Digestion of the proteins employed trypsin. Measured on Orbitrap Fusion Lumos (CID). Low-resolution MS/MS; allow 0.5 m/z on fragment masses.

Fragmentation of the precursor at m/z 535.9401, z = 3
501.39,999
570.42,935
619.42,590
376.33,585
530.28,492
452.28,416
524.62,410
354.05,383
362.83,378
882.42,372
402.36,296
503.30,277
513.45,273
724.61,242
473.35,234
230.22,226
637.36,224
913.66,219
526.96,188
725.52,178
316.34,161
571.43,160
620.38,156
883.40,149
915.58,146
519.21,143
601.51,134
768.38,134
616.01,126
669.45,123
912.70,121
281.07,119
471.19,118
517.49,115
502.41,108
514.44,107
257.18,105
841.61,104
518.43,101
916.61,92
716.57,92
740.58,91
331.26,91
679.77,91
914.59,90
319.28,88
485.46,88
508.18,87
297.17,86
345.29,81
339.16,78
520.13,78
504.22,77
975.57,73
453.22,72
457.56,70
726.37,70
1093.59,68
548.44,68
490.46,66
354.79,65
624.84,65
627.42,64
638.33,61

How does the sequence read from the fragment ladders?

The uncharged mass of the precursor at m/z 535.9401 (3+) is 1604.798 Da.

Starting from water plus a proton (19.018), the y series reads from the C-terminus:
y1 376.33: +357.31 = K(+229.16)
y2 513.45: +137.12 = H
y3 627.42: +113.97 = N
y4 724.61: +97.19 = P
MH+ minus the last y ion: 881.20 = unidentified residues

b series | from N-terminus | start H+ (1.007):
b1 345.29: +344.28 = D with the terminal +229.16
b2 508.18: +162.89 = Y
b3 637.36: +129.18 = E
b4 768.38: +131.02 = M
b5 882.42: +114.04 = N
b7 1093.59: +211.17 = tentatively N + P, order unknown
Last b ion to whole peptide (MH+, less water): 494.21 = tentatively H + K(+229.16), order unknown

The peptide that matches is [TMT6plex]-DYEMNPNHK[TMT6plex], with a calculated mass of 1604.802 Da.

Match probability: 0.99
Assignments:
257.18 → y2^2
345.29 → b1
362.83 → y4^2
376.33 → y1
485.46 → y6^2
490.46 → b6^2
508.18 → b2
513.45 → y2
514.44 → y2 M+1
530.28 → parent-18^3
616.01 → b8^2
619.42 → b3-18
620.38 → b3-18 M+1
627.42 → y3
637.36 → b3
638.33 → b3 M+1
724.61 → y4
768.38 → b4
882.42 → b5
883.40 → b5 M+1
1093.59 → b7